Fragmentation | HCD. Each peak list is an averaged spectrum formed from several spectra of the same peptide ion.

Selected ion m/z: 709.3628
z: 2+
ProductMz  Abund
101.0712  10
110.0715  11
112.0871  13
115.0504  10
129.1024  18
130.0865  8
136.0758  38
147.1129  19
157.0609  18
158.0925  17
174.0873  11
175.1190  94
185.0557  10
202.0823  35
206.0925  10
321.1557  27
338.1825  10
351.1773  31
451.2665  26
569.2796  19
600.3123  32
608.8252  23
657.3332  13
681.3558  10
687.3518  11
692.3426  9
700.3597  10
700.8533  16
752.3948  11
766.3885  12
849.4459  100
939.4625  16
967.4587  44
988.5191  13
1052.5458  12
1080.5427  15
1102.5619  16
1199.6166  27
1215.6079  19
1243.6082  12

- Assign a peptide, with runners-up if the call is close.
  SNPNRPATEIYR
ID confidence: firm
Alternative assignments: none found

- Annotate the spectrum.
  y(1) 175.1190; y(2) 338.1825; y(3) 451.2665; y(5) 681.3558; y(6) 752.3948; y(7) 849.4459; y(10)(2+) 608.8252; b(2) 202.0823; b(5) 569.2796; b(9) 967.4587; b(10) 1080.5427; b(11) 1243.6082; y(1)-NH3 158.0925; y(2)-NH3 321.1557; y(8)-NH3 988.5191; y(9)-NH3 1102.5619; y(10)-NH3 1199.6166; y(10)-NH3(2+) 600.3123; y(11)-NH3(2+) 657.3332; b(2)-NH3 185.0557; a(2) 174.0873; a(9) 939.4625; a(10) 1052.5458; a(11) 1215.6079; precursor-H2O(2+) 700.3597; precursor-NH3(2+) 700.8533; imm. R-NH3 112.0871; imm. Y 136.0758

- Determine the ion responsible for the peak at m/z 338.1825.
  At m/z 338.1825 the ion is y(2), which denotes the last 2 residues (YR), charge 1+.

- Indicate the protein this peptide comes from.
  Periplasmic trehalase (treA, P13482), residues 290 to 301.

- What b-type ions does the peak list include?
  b2, b5, b9, b10 and b11.

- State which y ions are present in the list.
  y1, y2, y3, y5, y6, y7 and y10.